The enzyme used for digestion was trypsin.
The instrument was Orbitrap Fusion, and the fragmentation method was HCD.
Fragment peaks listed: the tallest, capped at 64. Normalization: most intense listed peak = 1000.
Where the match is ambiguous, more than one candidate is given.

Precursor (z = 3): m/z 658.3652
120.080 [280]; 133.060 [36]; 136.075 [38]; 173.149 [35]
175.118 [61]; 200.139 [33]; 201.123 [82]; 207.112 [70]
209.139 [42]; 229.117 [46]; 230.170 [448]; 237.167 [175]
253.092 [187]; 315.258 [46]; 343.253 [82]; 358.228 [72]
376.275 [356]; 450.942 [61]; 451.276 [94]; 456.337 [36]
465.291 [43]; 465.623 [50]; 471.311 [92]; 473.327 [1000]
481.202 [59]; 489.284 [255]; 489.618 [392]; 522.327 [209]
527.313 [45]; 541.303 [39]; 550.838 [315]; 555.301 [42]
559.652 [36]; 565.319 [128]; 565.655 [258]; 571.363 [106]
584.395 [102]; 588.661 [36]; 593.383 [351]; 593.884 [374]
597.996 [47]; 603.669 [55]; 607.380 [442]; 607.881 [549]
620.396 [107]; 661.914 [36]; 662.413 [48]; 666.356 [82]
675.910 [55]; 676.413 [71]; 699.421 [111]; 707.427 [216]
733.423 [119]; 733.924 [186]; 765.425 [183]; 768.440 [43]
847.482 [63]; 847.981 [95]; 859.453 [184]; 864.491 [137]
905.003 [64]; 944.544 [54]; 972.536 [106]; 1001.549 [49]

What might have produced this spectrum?
(tmt)-QLLN(deam)C(cam)LHVVTLYNR
Chance of being right: 0.99
Runners-up: none

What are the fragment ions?
136.075 → imm Y
175.118 → y1
230.170 → whole tag
358.228 → b1
471.311 → b2
555.301 → b7²⁺
584.395 → b3
666.356 → y5
699.421 → b4
765.425 → y6
859.453 → b5
864.491 → y7
944.544 → a6
972.536 → b6
1001.549 → y8

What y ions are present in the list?
y1, y5, y6, y7 and y8.